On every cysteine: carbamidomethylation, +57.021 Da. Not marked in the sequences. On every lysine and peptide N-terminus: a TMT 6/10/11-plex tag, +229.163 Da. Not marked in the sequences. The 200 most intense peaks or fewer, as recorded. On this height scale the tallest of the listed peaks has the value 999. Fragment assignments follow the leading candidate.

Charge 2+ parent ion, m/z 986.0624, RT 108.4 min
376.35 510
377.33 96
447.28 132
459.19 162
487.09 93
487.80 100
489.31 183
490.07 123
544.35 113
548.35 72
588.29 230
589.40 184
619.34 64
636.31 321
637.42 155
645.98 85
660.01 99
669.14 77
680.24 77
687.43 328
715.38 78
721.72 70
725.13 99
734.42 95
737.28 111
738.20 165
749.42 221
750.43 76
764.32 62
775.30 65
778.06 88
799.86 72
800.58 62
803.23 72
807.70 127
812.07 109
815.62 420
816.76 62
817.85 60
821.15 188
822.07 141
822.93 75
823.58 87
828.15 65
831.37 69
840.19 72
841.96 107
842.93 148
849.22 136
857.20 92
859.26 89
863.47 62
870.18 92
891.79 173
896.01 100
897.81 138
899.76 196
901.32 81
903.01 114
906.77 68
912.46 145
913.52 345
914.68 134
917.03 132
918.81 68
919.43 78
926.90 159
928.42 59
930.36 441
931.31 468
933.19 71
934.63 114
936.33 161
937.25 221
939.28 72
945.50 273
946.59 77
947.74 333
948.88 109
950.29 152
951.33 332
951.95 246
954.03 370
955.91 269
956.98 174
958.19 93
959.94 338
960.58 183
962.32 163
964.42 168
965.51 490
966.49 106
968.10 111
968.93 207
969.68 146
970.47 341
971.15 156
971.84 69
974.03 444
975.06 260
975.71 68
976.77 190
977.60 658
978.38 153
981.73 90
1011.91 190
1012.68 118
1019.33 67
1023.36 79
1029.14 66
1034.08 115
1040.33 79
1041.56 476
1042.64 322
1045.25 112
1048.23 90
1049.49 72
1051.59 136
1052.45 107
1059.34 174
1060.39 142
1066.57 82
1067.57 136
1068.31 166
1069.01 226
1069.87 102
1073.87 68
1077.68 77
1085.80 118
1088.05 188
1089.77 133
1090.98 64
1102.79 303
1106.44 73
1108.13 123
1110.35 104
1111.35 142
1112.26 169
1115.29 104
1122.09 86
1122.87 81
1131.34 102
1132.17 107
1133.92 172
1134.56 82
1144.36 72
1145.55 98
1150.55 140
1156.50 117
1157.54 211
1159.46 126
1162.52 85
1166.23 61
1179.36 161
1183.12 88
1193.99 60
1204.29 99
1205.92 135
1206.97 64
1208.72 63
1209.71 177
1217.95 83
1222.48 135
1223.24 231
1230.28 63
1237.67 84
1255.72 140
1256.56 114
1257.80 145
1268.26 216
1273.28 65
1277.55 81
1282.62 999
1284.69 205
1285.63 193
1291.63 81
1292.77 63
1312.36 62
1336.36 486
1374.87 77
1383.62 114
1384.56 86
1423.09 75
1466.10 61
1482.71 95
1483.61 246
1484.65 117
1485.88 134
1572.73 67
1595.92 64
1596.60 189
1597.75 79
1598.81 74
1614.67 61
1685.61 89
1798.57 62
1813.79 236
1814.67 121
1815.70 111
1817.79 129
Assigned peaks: 376.35 y1 | 489.31 y2 | 636.31 y3 | 749.42 y4 | 1041.56 y6 | 1156.50 y7 | 1284.69 y8 | 1383.62 y9 | 487.09 b3 | 588.29 b4 | 687.43 b5 | 815.62 b6 | 930.36 b7 | 1222.48 b9 | 1482.71 b11 | 1595.92 b12 | 619.34 y3-NH3 | 459.19 a3 | 912.46 y5 or b7-H2O | 377.33 y1 iso1 | 637.42 y3 iso1 | 750.43 y4 iso1 | 816.76 b6 iso1 | 1042.64 y6 iso1 | 1285.63 y8 iso1 | 1384.56 y9 iso1
Rank 1: GSLTVQDEYIFLK
Assignment confidence: 0.99
Modifications: only the fixed ones
Molecular formula: C86[13C]8H149N17[15N]2O26
Calculated monoisotopic mass: 1970.1130 Da
Mass error: -1.4 ppm
Share of listed intensity explained: 18%
Bond coverage: 9 of 12
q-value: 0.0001
Protein match: VPS10 domain-containing receptor SorCS2 (Sorcs2, Q9EPR5)
Protein positions: 345-357
Species: Mus musculus
Residues the ladder does not order: G1-L3, E8-Y9

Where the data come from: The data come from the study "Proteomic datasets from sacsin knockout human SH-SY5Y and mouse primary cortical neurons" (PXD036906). Material from Mus musculus was analysed. For digestion, trypsin was used. Precursor fragmentation: CID. MS2 resolution: low (0.5 m/z tolerance).